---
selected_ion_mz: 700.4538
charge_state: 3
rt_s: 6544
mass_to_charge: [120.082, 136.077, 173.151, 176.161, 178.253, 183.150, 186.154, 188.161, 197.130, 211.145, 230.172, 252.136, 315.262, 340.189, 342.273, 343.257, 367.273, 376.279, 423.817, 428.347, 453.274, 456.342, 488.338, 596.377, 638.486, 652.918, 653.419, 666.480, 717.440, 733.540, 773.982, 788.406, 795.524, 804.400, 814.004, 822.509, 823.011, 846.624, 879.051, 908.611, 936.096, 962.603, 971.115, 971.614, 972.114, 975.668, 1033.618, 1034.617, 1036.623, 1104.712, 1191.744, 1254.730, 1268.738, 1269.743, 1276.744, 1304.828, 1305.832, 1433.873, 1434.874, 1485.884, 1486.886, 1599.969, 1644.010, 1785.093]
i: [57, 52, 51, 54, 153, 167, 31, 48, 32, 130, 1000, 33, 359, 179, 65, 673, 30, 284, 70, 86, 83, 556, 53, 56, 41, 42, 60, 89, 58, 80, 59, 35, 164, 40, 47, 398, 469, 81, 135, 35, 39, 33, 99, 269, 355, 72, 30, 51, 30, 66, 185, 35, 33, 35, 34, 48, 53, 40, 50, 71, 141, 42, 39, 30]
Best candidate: [TMT6plex]-ILPIEISEELK[TMT6plex]K[TMT6plex]
Match confidence: 99%
Other possibilities: none in contention
Chemical formula: C89[13C]12H174N17[15N]3O26; Calculated monoisotopic mass: 2098.3222 Da; Intensity explained: 75%; Backbone bonds with an ion: 11 of 11; From protein: DNA gyrase subunit A (gyrA, B8FXX1); Protein positions: 10-21; Stretches of unproven order: none
Annotated peaks: 183.150 = internal-LP-CO, 211.145 = internal-LP, 230.172 = cleaved tag, 315.262 = a1, 340.189 = internal-PIE, 343.257 = b1, 367.273 = y2^2, 376.279 = y1, 423.817 = y3^2, 428.347 = a2, 453.274 = internal-LPIE, 456.342 = b2, 488.338 = y4^2, 596.377 = y6^2, 638.486 = a4, 652.918 = y7^2, 653.419 = y7^2+i, 666.480 = b4, 717.440 = y8^2, 733.540 = y2, 773.982 = y9^2, 795.524 = b5, 814.004 = y10-NH3^2, 822.509 = y10^2, 823.011 = y10^2+i, 846.624 = y3, 879.051 = y11^2, 908.611 = b6, 975.668 = y4, 1104.712 = y5, 1191.744 = y6, 1304.828 = y7, 1305.832 = y7+i, 1433.873 = y8, 1434.874 = y8+i, 1644.010 = y10

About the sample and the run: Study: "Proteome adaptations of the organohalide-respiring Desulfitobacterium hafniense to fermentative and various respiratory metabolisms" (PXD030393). The sample is from Desulfitobacterium hafniense DCB-2. Recorded for this sample: strain: DCB-2; material: cells; extract: OFF-Gel peptide fraction; fraction: 01. Proteolysis was carried out with trypsin. Instrument: Orbitrap Fusion Lumos (fragmentation by HCD).